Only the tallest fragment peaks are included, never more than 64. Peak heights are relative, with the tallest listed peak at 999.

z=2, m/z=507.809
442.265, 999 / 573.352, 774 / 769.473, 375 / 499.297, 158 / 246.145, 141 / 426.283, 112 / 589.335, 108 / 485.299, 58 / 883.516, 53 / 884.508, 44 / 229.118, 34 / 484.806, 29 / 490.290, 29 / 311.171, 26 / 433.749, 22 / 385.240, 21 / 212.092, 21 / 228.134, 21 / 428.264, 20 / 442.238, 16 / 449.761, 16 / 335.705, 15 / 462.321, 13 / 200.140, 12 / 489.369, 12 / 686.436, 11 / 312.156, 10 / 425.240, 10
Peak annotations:
228.134	y2-H2O
229.118	y2-NH3
246.145	y2
311.171	internal PVN
335.705	b6^2
385.240	b7^2
425.240	y4-NH3
426.283	b4
433.749	b8-NH3^2
442.265	y4
499.297	precursor-NH3^2
573.352	b5
589.335	y5
769.473	b7
883.516	b8
Best hit: GRVLFPVNL, confident, 99%
Chemical formula: C48H79N13O11; Calculated monoisotopic mass: 1013.6022 Da; Cleavages seen: 5 of 8; Taxon: Homo sapiens

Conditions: The biological source of the sample is Homo sapiens. Sample details: material: CD34-enriched hematopoietic progenitor cells from mobilized blood; clinical group: benign (no hematological malignancy); extract: HLA class I peptides (W6/32 immunoaffinity); method: nano-LC-MS/MS, Orbitrap Fusion Lumos, CID, positive. The samples were not digested with a protease. Fragmentation = CID.